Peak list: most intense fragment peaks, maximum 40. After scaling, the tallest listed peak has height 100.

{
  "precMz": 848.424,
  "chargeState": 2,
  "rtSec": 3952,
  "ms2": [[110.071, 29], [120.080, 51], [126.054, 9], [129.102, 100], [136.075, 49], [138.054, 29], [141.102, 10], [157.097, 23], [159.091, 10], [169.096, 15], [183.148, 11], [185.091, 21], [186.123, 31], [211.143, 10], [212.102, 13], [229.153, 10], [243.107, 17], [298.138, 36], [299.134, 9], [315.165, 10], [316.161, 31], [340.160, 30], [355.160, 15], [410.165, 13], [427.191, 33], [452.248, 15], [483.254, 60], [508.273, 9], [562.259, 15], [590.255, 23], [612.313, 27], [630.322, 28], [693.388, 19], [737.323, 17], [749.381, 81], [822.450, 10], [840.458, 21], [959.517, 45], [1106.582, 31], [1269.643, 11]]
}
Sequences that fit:
* SPNQYFPLPAEGKFT	99%
PTMs: none
Chemical formula: C80H114N18O23
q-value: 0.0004
Protein: Target of Nesh-SH3 (ABI3BP, Q7Z7G0)
Protein's organism: Homo sapiens
Stretches of unproven order: S1-P2, P7-L8, P9-E11, G12-T15
Matched peaks: {"120.080": "immonium F", "136.075": "immonium Y", "141.102": "internal-PA-CO", "157.097": "a2", "169.096": "internal-PA", "183.148": "internal-PL-CO", "185.091": "b2", "186.123": "internal-GK", "211.143": "internal-PL", "212.102": "internal-PN", "243.107": "internal-NQ", "298.138": "internal-PAE", "299.134": "b3", "315.165": "internal-EGK", "340.160": "internal-PNQ", "355.160": "internal-PAEG", "410.165": "b4-NH3", "427.191": "b4", "452.248": "y4", "483.254": "internal-PAEGK", "508.273": "internal-PLPAE", "562.259": "a5", "590.255": "b5", "630.322": "internal-PAEGKF", "737.323": "b6", "749.381": "y7", "959.517": "y9", "1106.582": "y10", "1269.643": "y11"}

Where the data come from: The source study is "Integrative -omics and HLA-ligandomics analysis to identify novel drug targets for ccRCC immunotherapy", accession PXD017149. The biological source of the sample is Homo sapiens. Sample details: material: tumor tissue; clinical group: clear cell renal cell carcinoma; extract: HLA class II peptides (Tü39 and L243 immunoprecipitation). Digestion enzyme: none used. Fragmentation: HCD; instrument: LTQ Orbitrap.